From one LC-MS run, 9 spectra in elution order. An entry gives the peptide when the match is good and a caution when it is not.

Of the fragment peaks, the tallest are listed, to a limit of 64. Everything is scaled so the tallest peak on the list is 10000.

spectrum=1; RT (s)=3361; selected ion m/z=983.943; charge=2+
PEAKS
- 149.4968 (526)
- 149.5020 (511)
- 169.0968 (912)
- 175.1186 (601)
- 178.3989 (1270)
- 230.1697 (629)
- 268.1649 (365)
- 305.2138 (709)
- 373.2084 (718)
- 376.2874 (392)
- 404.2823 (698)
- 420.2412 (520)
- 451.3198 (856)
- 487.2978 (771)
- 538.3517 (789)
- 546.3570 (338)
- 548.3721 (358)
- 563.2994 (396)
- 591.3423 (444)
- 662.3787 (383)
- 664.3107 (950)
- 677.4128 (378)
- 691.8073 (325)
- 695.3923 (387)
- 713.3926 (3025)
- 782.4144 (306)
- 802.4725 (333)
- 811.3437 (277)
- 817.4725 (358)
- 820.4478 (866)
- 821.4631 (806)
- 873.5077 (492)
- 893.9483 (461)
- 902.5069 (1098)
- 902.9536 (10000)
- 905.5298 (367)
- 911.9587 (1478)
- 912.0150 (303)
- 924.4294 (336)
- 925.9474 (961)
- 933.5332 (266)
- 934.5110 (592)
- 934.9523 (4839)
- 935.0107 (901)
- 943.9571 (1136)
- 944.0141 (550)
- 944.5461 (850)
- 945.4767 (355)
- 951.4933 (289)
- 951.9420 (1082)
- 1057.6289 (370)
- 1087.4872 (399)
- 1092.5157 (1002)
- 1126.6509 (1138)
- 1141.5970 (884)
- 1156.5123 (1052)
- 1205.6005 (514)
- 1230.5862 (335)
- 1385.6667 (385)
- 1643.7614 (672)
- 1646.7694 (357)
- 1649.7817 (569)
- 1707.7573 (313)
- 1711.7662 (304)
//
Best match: [+304.2071]-DEDM[+15.9949]LYS[+79.9663]PELAQR
Probability: 99%
Lower-ranked matches: none in contention
Matched intensity: 29%
From protein: WW domain-binding protein 11 (WBP11, Q9Y2W2)
Position in protein: 231-243
Order taken from the database: E2-D3, P8-E9, L10-Q12
Assigned peaks: 175.1186: y1; 305.2138: whole tag; 420.2412: b1; 487.2978: y4; 664.3107: b3; 713.3926: y6; 782.4144: y7-H3PO4; 811.3437: b4; 924.4294: b5; 934.9523: parent-H3PO4^2; 945.4767: y8-H3PO4; 951.9420: parent-CH4SO^2; 1087.4872: b6; 1156.5123: b7-H3PO4; 1205.6005: y10-H3PO4

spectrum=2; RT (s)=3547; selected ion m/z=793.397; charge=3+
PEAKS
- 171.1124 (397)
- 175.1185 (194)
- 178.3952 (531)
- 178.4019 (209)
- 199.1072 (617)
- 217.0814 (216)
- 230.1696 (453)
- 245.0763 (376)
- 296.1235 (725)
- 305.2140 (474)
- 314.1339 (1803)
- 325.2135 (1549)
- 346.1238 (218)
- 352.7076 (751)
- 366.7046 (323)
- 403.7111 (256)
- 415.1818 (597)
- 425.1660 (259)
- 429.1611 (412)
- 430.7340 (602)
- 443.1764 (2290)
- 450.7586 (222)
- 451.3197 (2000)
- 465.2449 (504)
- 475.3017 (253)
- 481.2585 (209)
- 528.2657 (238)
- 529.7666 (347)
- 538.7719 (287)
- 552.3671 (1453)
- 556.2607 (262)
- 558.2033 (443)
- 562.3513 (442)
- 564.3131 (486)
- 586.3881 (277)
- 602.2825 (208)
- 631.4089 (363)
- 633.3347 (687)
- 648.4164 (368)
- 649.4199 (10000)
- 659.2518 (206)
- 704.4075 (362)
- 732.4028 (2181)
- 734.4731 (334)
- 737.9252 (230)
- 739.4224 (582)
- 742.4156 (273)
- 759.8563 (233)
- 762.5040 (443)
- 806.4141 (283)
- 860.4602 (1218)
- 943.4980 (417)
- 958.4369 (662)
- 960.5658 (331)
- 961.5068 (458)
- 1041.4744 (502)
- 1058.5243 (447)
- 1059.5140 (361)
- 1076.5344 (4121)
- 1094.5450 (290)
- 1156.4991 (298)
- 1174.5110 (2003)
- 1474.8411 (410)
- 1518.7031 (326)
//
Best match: [+304.2071]-C[+57.0215]VS[+79.9663]VQTDPTDEIPTK[+304.2071]
Probability: 99%
Lower-ranked matches: none in contention
Matched intensity: 76%
From protein: Protein SON (SON, P18583)
Position in protein: 92-106
Order taken from the database: S3-Q5, T6-D7, P8-E11
Assigned peaks: 171.1124: internal PT-CO; 199.1072: internal PT; 217.0814: internal TD; 245.0763: internal DE; 296.1235: internal TDP-H2O; 305.2140: whole tag; 314.1339: internal TDP; 325.2135: y3^2; 346.1238: internal TDE; 415.1818: internal TDPT; 429.1611: internal DPTD; 443.1764: internal PTDE; 451.3197: y1; 465.2449: b1; 552.3671: y2; 556.2607: internal PTDEI; 564.3131: b2; 631.4089: y3-H2O; 633.3347: b3-H3PO4; 649.4199: y3; 732.4028: b4-H3PO4; 762.5040: y4; 860.4602: b5-H3PO4; 958.4369: b5; 961.5068: b6-H3PO4; 1041.4744: b6-H2O; 1076.5344: b7-H3PO4; 1156.4991: b7-H2O; 1174.5110: b7; 1518.7031: b11-H3PO4

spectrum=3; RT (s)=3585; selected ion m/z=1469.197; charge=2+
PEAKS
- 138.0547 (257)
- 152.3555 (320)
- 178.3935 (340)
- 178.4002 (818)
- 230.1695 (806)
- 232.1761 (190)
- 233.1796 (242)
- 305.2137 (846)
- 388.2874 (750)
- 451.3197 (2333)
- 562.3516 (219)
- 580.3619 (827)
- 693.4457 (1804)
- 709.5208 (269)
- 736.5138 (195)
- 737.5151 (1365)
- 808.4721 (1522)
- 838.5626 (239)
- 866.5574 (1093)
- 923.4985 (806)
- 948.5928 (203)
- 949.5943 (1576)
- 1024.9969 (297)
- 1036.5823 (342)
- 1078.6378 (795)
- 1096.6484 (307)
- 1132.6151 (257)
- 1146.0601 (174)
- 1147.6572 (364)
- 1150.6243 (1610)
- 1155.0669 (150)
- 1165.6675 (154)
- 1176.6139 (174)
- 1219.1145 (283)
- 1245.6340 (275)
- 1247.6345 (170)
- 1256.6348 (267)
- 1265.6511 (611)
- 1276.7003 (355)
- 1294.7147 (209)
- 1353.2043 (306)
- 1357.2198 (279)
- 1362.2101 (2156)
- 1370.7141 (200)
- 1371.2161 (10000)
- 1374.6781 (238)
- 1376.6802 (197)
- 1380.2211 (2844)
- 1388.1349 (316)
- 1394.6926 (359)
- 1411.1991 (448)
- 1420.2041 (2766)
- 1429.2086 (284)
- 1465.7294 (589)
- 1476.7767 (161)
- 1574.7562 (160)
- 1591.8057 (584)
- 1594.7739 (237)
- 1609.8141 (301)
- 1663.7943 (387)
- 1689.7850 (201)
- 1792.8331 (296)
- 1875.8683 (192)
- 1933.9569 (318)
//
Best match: [+304.2071]-K[+304.2071]ET[+79.9663]ES[+79.9663]EAEDNLDDLEK[+304.2071]
Probability: 99%
Lower-ranked matches: none in contention
Matched intensity: 47%
From protein: Serine/arginine repetitive matrix protein 1 (SRRM1, Q8IYB3)
Position in protein: 870-885
Order taken from the database: T3-E4
Assigned peaks: 305.2137: whole tag; 451.3197: y1; 562.3516: y2-H2O; 580.3619: y2; 693.4457: y3; 709.5208: a1; 737.5151: b1; 808.4721: y4; 838.5626: a2; 866.5574: b2; 923.4985: y5; 949.5943: b3-H3PO4; 1036.5823: y6; 1078.6378: b4-H3PO4; 1132.6151: y7-H2O; 1150.6243: y7; 1176.6139: b4; 1245.6340: b5-H3PO4; 1247.6345: y8-H2O; 1265.6511: y8; 1374.6781: b6-H3PO4; 1376.6802: y9-H2O; 1394.6926: y9; 1420.2041: parent-H3PO4^2; 1465.7294: y10; 1574.7562: b8-H3PO4; 1594.7739: y11; 1663.7943: y12-H3PO4; 1689.7850: b9-H3PO4; 1792.8331: y13-H3PO4

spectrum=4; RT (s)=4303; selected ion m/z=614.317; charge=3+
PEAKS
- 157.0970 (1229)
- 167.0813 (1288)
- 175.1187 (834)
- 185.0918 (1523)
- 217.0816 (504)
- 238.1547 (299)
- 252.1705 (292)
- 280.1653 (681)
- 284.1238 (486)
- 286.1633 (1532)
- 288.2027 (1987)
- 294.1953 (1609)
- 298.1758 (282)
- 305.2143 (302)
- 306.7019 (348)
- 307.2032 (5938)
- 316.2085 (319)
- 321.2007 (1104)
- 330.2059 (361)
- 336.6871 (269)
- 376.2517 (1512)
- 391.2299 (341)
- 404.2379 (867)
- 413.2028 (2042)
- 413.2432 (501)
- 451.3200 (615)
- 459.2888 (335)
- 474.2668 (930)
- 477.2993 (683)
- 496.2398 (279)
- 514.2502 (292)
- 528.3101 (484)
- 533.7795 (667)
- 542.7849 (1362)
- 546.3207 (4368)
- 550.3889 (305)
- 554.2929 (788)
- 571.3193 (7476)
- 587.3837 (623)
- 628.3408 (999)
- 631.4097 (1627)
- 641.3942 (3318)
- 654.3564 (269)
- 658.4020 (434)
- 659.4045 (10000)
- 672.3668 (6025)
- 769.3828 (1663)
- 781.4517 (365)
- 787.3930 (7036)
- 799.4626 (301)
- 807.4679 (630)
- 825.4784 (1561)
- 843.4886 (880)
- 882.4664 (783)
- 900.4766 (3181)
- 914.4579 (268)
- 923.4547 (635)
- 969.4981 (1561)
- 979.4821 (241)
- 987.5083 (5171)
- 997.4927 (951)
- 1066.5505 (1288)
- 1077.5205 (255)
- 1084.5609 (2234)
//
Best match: [+304.2071]-ATS[+79.9663]LPSLDTPGELR
Probability: 98%
Lower-ranked matches: none in contention
Matched intensity: 74%
From protein: Docking protein 3 (DOK3, Q7L591)
Position in protein: 328-341
Order taken from the database: S3-L4, G11-E12
Assigned peaks: 157.0970: internal PS-CO; 167.0813: internal PS-H2O; 175.1187: y1; 185.0918: internal PS; 217.0816: internal DT; 280.1653: internal LPS-H2O; 284.1238: internal PGE; 286.1633: y5^2; 288.2027: y2; 298.1758: internal LPS; 305.2143: whole tag; 336.6871: y6^2; 376.2517: b1; 413.2028: internal PSLD; 459.2888: b2-H2O; 474.2668: y4; 477.2993: b2; 514.2502: internal PSLDT; 533.7795: y10-H2O^2; 542.7849: y10^2; 546.3207: b3-H3PO4; 554.2929: y5-NH3; 571.3193: y5; 654.3564: y6-H2O; 659.4045: b4-H3PO4; 672.3668: y6; 769.3828: y7-H2O; 787.3930: y7; 843.4886: b6-H3PO4; 882.4664: y8-H2O; 900.4766: y8; 923.4547: b6-H2O; 969.4981: y9-H2O; 987.5083: y9; 1066.5505: y10-H2O; 1084.5609: y10

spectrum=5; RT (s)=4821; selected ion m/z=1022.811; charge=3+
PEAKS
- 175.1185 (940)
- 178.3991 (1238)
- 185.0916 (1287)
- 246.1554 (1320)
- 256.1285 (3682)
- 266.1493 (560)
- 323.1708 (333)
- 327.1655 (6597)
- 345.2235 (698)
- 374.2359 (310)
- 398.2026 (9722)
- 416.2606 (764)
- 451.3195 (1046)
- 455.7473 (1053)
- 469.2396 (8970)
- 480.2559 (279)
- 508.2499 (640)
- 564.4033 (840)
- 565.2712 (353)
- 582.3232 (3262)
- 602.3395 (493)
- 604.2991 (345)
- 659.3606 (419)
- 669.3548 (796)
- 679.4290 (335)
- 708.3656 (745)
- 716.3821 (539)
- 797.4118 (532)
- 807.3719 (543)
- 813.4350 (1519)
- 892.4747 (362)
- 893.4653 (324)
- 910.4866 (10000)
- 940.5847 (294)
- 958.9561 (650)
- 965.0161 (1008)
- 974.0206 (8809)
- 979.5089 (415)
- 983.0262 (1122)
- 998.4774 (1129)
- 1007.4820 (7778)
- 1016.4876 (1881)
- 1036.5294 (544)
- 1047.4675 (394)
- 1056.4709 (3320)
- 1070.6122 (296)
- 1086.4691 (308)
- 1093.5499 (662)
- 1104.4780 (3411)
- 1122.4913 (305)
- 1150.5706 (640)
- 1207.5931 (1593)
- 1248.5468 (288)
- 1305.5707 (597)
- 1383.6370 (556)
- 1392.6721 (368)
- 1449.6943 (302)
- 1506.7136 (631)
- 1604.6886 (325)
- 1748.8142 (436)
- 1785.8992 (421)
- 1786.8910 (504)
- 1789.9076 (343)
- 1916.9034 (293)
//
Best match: [+42.0106]-AAAAAALSGAGTPPAGGGAGGGGAGGGGS[+79.9663]PPGGWAVAR
Probability: 99%
Lower-ranked matches: none in contention
Matched intensity: 74%
From protein: Forkhead box protein K2 (FOXK2, Q01167)
Position in protein: 2-39
Order taken from the database: A1-A2, G9-A10, G11-T12, P13-A19, G20-A24, G26-S29
Assigned peaks: 175.1185: y1; 185.0916: b2; 246.1554: y2; 256.1285: b3; 266.1493: internal PPA; 323.1708: internal PPAG; 327.1655: b4; 345.2235: y3; 398.2026: b5; 416.2606: y4; 455.7473: y9^2; 469.2396: b6; 582.3232: b7; 602.3395: y5; 604.2991: y14-H3PO4^2; 659.3606: y6; 669.3548: b8; 708.3656: b9-H2O; 716.3821: y7; 797.4118: b10; 813.4350: y8; 893.4653: y9-NH3; 910.4866: y9; 958.9561: y25-H3PO4^2; 979.5089: y10-H3PO4; 1007.4820: y26-H3PO4^2; 1036.5294: y11-H3PO4; 1047.4675: y26-H2O^2; 1056.4709: y26^2; 1093.5499: y12-H3PO4; 1150.5706: y13-H3PO4; 1207.5931: y14-H3PO4; 1248.5468: y13; 1305.5707: y14; 1392.6721: y17-H3PO4; 1449.6943: y18-H3PO4; 1506.7136: y19-H3PO4; 1604.6886: y19; 1748.8142: y23-H3PO4; 1916.9034: y25-H3PO4

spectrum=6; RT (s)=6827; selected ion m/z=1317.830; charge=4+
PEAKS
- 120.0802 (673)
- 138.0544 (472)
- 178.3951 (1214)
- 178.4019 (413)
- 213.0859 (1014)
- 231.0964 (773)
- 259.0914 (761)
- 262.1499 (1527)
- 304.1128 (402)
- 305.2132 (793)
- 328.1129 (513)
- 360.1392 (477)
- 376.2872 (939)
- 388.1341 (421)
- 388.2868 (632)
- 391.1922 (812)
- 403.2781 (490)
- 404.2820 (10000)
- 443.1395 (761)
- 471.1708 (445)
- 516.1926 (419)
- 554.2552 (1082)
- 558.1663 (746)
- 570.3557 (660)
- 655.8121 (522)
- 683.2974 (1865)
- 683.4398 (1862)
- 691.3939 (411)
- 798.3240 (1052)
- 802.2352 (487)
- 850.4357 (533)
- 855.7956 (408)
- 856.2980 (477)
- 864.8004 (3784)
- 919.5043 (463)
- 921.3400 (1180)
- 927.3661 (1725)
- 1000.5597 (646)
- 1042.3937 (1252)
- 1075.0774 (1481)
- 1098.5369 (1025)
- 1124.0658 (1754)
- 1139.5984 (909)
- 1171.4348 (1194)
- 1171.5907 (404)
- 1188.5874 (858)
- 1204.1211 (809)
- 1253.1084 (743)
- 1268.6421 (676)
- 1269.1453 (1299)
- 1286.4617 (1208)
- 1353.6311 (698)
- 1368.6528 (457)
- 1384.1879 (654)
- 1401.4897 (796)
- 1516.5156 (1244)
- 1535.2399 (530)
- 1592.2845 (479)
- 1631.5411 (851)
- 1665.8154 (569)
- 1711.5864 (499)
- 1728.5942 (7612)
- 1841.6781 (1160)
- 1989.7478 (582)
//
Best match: [+304.2071]-VPS[+79.9663]ISTETEEEEVK[+304.2071]EEETETSDLFLPDDDDEDEDEYESR
Probability: 95%
Lower-ranked matches: none in contention
Matched intensity: 86%
From protein: RNA-binding protein 27 (RBM27, Q9P2N5)
Position in protein: 1018-1056
Order taken from the database: P2-E7, T8-K14, E17-F24, S38-R39
Assigned peaks: 120.0802: immonium F; 213.0859: internal PD; 231.0964: internal TE; 259.0914: internal EE; 262.1499: y2; 304.1128: internal TSD; 305.2132: whole tag; 328.1129: internal PDD; 360.1392: internal ETE; 376.2872: a1; 388.1341: internal EEE; 391.1922: y3; 404.2820: b1; 443.1395: internal PDDD; 554.2552: y4; 558.1663: internal PDDDD; 570.3557: b3-H3PO4; 683.2974: y5; 683.4398: b4-H3PO4; 691.3939: internal K[+304.2071]EE; 798.3240: y6; 850.4357: b5-H2O; 855.7956: y14-H2O^2; 856.2980: y14-H2O^2 13C; 864.8004: y14^2; 921.3400: y15^2; 927.3661: y7; 1000.5597: b7-H3PO4; 1042.3937: y8; 1075.0774: b14-H3PO4^2; 1098.5369: b7; 1124.0658: b14^2; 1139.5984: b15-H3PO4^2; 1171.4348: y9; 1188.5874: b15^2; 1204.1211: b16-H3PO4^2; 1253.1084: b16^2; 1268.6421: b17-H3PO4^2; 1269.1453: b17-H3PO4^2 13C; 1286.4617: y10; 1401.4897: y11; 1516.5156: y12; 1535.2399: b22-H3PO4^2; 1631.5411: y13; 1728.5942: y14; 1841.6781: y15

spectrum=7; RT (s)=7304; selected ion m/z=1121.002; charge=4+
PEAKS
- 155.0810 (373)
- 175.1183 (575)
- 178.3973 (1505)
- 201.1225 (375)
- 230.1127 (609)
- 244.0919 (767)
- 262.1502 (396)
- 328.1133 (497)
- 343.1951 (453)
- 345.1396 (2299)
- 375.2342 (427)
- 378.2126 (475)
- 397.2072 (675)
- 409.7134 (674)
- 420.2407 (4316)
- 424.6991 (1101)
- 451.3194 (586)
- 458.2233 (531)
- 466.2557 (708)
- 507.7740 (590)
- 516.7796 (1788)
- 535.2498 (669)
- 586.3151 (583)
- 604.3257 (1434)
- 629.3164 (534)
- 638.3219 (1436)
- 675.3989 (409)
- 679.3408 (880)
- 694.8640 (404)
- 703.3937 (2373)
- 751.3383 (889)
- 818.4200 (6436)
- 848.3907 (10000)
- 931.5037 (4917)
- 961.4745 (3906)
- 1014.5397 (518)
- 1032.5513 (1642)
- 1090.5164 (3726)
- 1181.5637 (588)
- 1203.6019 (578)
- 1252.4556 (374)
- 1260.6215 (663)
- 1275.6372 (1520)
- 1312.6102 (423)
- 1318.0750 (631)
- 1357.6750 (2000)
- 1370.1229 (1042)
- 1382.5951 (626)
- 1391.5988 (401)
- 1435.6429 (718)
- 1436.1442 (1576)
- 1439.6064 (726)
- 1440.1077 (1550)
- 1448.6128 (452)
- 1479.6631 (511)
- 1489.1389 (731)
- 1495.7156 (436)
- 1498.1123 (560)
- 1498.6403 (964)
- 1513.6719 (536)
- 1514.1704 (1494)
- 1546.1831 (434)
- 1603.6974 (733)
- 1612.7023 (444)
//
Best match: [+304.2071]-DPSVDITQDLVDESEEERFDDMSS[+79.9663]PGLELPSC[+57.0215]ELSR
Probability: 85%
Lower-ranked matches: [+304.2071]-DPSVDITQDLVDESEEERFDDMS[+79.9663]SPGLELPSC[+57.0215]ELSR [15%]
Same sequence; the site is what is uncertain.
Matched intensity: 77%
From protein: Serine/threonine-protein phosphatase 4 regulatory subunit 3A (PPP4R3A, Q6IN85)
Position in protein: 104-139
Order taken from the database: P2-S3, Q8-D9, L10-R18, F19-D20, S23-S24, S31-E33
Assigned peaks, assuming the first: 155.0810: internal PG; 175.1183: y1; 201.1225: internal LS; 230.1127: internal TQ; 244.0919: internal QD; 262.1502: y2; 343.1951: internal ITQ; 345.1396: internal TQD; 375.2342: y3; 397.2072: internal PGLE; 420.2407: b1; 424.6991: y7^2; 458.2233: internal DITQ; 586.3151: b3-H2O; 604.3257: b3; 675.3989: a4; 679.3408: y12^2; 703.3937: b4; 751.3383: y6; 818.4200: b5; 848.3907: y7; 931.5037: b6; 961.4745: y8; 1014.5397: b7-H2O; 1032.5513: b7; 1090.5164: y9; 1181.5637: b18^2; 1203.6019: y10; 1260.6215: y11; 1275.6372: b9; 1312.6102: b20^2; 1357.6750: y12; 1370.1229: b21^2; 1435.6429: b22^2; 1436.1442: b22^2 13C; 1448.6128: y25-H3PO4^2; 1513.6719: b24-H3PO4^2; 1514.1704: b24-H3PO4^2 13C

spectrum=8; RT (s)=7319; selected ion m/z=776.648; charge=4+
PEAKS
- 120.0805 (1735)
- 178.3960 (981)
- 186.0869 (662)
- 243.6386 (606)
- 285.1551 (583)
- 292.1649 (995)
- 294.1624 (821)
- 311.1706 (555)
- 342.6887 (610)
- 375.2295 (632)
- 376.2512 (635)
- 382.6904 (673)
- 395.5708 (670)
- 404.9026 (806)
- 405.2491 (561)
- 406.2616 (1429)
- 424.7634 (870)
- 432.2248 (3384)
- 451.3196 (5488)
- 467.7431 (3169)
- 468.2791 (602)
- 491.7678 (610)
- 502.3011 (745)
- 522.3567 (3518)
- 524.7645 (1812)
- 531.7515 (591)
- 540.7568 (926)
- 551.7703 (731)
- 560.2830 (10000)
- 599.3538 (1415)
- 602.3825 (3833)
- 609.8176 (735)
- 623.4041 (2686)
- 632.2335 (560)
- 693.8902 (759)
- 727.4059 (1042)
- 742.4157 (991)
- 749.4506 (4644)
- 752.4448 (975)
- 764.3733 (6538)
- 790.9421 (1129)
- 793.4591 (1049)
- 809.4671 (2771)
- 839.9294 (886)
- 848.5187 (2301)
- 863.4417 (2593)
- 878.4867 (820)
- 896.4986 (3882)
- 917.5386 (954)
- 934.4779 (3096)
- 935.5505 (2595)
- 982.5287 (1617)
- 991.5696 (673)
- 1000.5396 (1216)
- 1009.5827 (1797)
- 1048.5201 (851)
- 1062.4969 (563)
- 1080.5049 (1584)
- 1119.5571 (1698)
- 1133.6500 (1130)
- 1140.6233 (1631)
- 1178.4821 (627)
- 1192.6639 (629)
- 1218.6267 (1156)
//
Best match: [+304.2071]-TPVFVSPTPPPPPPPLPSALS[+79.9663]TS[+79.9663]SLR
Probability: 20%
Lower-ranked matches: [+304.2071]-TPVFVSPTPPPPPPPLPSALS[+79.9663]TSS[+79.9663]LR [15%]; [+304.2071]-TPVFVSPTPPPPPPPLPSALSTS[+79.9663]S[+79.9663]LR [10%]; [+304.2071]-TPVFVSPTPPPPPPPLPS[+79.9663]ALS[+79.9663]TSSLR [10%]; other [45%]
Same sequence; the site is what is uncertain.
Assigned peaks, assuming the first: 120.0805: immonium F; 292.1649: internal PPP; 405.2491: internal PPPL; 406.2616: b1; 502.3011: internal PPPPL; 540.7568: y10-H3PO4^2; 599.3538: internal PPPPPL; 602.3825: b3; 749.4506: b4; 839.9294: y16-H3PO4^2; 848.5187: b5; 917.5386: b6-H2O; 935.5505: b6; 1080.5049: y10-H3PO4; 1133.6500: b8; 1178.4821: y10
Looks chimeric with: [+304.2071]-AEGSDVANAVLDGADC[+57.0215]IMLSGETAK[+304.2071] (4+, m/z 776.39): 451.3196: y1; 522.3567: y2; 623.4041: y3; 752.4448: y4; 764.3733: b5; 809.4671: y5; 863.4417: b6; 896.4986: y6; 934.4779: b7; 1009.5827: y7; 1048.5201: b8; 1119.5571: b9; 1140.6233: y8; 1218.6267: b10

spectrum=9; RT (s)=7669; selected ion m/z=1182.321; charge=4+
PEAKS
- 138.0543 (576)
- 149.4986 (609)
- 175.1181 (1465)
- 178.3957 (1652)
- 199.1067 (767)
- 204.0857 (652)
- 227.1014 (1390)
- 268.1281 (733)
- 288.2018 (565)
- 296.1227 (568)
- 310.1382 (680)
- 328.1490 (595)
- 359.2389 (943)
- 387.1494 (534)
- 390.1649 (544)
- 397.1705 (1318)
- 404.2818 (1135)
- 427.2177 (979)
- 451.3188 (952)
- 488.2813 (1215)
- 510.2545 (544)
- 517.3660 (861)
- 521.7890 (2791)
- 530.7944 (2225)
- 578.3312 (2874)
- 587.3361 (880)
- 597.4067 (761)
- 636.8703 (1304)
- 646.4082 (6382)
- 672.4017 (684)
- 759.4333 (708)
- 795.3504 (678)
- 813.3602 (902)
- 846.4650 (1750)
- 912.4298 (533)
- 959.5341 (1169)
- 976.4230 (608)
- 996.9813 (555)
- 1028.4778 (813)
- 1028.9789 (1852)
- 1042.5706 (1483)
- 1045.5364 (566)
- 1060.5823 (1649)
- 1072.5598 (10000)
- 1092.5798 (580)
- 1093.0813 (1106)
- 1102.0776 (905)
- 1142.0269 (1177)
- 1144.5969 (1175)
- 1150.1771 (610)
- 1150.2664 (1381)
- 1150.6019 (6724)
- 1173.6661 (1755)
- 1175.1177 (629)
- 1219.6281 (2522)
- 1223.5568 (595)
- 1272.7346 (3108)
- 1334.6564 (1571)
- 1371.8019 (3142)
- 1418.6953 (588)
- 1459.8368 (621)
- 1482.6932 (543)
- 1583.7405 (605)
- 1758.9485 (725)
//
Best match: [+304.2071]-VLEPSETLVVSSET[+79.9663]PTEVYPEPSTSTTM[+15.9949]DFPESSAIEALR
Probability: 40%
Lower-ranked matches: [+304.2071]-VLEPSETLVVSS[+79.9663]ETPTEVYPEPSTSTTM[+15.9949]DFPESSAIEALR [20%]; [+304.2071]-VLEPSETLVVSSETPT[+79.9663]EVYPEPSTSTTM[+15.9949]DFPESSAIEALR [10%]; [+304.2071]-VLEPSETLVVS[+79.9663]SETPTEVYPEPSTSTTM[+15.9949]DFPESSAIEALR [10%]; other [20%]
Same sequence; the site is what is uncertain.
Assigned peaks, assuming the first: 175.1181: y1; 199.1067: internal PT; 227.1014: internal EP; 288.2018: y2; 310.1382: internal PTE-H2O; 328.1490: internal PTE; 359.2389: y3; 390.1649: internal YPE; 404.2818: b1; 427.2177: internal LEPS; 488.2813: y4; 517.3660: b2; 646.4082: b3; 672.4017: y6; 759.4333: y7; 846.4650: y8; 959.5341: b6; 1028.4778: y19^2; 1028.9789: y19^2 13C; 1042.5706: b7-H2O; 1060.5823: b7; 1072.5598: y10; 1173.6661: b8; 1219.6281: y11; 1272.7346: b9; 1334.6564: y12; 1371.8019: b10

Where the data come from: Sample organism: Homo sapiens. Conditions of this sample: extract: phosphopeptide enrichment (Fe-NTA). Digested with trypsin. Instrument = Orbitrap Fusion Lumos; fragmentation = HCD.